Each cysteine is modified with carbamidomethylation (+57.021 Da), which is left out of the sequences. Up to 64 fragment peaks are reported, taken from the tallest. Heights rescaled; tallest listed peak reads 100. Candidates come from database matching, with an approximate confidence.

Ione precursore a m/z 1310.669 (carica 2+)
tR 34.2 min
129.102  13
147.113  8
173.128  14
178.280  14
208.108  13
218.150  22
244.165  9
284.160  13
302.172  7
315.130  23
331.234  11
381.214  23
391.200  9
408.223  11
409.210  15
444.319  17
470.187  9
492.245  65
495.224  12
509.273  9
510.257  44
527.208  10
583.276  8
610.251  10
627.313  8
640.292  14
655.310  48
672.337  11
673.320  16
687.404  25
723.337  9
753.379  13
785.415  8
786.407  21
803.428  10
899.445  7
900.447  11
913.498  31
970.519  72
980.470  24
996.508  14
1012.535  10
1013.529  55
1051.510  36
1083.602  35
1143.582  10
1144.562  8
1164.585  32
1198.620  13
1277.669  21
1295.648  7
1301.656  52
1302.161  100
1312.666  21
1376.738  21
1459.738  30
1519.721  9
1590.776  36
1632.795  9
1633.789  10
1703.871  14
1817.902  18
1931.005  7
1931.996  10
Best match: QPSITYLNLMFNDIGPEGGELIAK (confidence 99%)
Elemental formula: C118H186N28O37S
Matched intensity: 72%
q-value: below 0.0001
From protein: Leucine-rich repeat-containing protein 34 (Lrrc34, Q9DAM1)
Organism: Mus musculus
Precursor neutral mass: 2619.323 Da
Stretches of unproven order: Q1-Y6, P16-E17, G18-E20
Explained peaks:
y1-18: 129.102
y1: 147.113
b2-18: 208.108
y2: 218.150
int SIT-18: 284.160
int SIT: 302.172
y3: 331.234
int YLN: 391.200
b4-18: 408.223
b4-17: 409.210
y4: 444.319
int PEGGE: 470.187
int TYLN: 492.245
b5-18: 509.273
b5-17: 510.257
int PEGGEL: 583.276
b6-18: 672.337
b6-17: 673.320
y7: 687.404
b7-18: 785.415
b7-17: 786.407
b7: 803.428
b8-17: 900.447
y9: 913.498
y10: 970.519
b9-18: 1012.535
b9-17: 1013.529
y11: 1083.602
b10-18: 1143.582
b10-17: 1144.562
y12: 1198.620
y13-17: 1295.648
precursor-18(2+): 1301.656
precursor-17(2+): 1302.161
y13: 1312.666
y14: 1459.738
b13-18: 1519.721
y15: 1590.776
b14-18: 1632.795
b14-17: 1633.789
y16: 1703.871
y17: 1817.902
y18: 1931.005
y18 M+1: 1931.996

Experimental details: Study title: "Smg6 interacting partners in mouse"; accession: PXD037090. Species sampled: Mus musculus. Experimental condition: material: chromatoid body from testis; genotype: control (Smg6 floxed, Ngn3-Cre negative); extract: DDX4 immunoprecipitation (chromatoid body isolation). The digestion used trypsin. Note that the data were acquired on LTQ Orbitrap Elite with HCD fragmentation.